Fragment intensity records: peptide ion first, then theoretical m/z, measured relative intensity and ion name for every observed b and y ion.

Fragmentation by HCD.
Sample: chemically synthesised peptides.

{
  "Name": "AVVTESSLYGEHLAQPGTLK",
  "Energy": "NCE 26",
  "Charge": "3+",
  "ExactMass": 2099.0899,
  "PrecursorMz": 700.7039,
  "ms2": [[147.113, 3.00, "y(1)"], [171.113, 50.98, "b(2)"], [260.197, 3.00, "y(2)"], [270.181, 15.00, "b(3)"], [371.229, 6.00, "b(4)"], [482.782, 2.00, "y(9)(2+)"], [515.319, 20.00, "y(5)"], [575.814, 7.00, "y(11)(2+)"], [643.377, 3.00, "y(6)"], [657.346, 11.00, "y(12)(2+)"], [713.888, 7.00, "y(13)(2+)"], [714.414, 11.00, "y(7)"], [757.404, 14.00, "y(14)(2+)"], [800.920, 42.99, "y(15)(2+)"], [827.499, 4.00, "y(8)"], [865.441, 47.00, "y(16)(2+)"], [915.965, 100.00, "y(17)(2+)"], [964.557, 5.00, "y(9)"], [965.499, 68.99, "y(18)(2+)"], [1150.621, 6.00, "y(11)"], [1313.685, 4.00, "y(12)"]]
}

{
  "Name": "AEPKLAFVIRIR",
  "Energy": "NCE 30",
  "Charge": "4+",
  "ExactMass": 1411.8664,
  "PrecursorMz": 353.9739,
  "ms2": [[175.119, 24.00, "y(1)"], [279.198, 3.00, "y(4)(2+)"], [288.203, 7.00, "y(2)"], [298.140, 10.00, "b(3)"], [328.732, 16.00, "y(5)(2+)"], [372.585, 3.00, "y(9)(3+)"], [402.266, 46.00, "y(6)(2+)"], [426.235, 4.00, "b(4)"], [437.785, 100.00, "y(7)(2+)"], [494.327, 50.00, "y(8)(2+)"], [557.388, 4.00, "y(4)"], [558.374, 23.00, "y(9)(2+)"], [656.457, 3.00, "y(5)"]]
}

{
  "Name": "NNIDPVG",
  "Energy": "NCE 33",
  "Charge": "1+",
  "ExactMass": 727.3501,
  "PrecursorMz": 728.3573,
  "ms2": [[175.108, 6.00, "y(2)"], [229.093, 100.00, "b(2)"], [272.160, 87.01, "y(3)"], [342.177, 31.01, "b(3)"], [387.187, 18.99, "y(4)"], [457.204, 18.01, "b(4)"], [554.257, 4.00, "b(5)"]]
}

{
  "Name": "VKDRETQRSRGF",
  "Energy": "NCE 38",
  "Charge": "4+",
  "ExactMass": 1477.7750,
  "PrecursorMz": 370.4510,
  "ms2": [[166.086, 24.00, "y(1)"], [223.108, 12.00, "y(2)"], [375.704, 9.00, "y(6)(2+)"], [379.209, 9.00, "y(3)"], [379.535, 39.99, "y(9)(3+)"], [417.878, 37.99, "y(10)(3+)"], [426.228, 23.00, "y(7)(2+)"], [460.576, 100.00, "y(11)(3+)"], [466.241, 38.99, "y(4)"], [490.749, 21.00, "y(8)(2+)"]]
}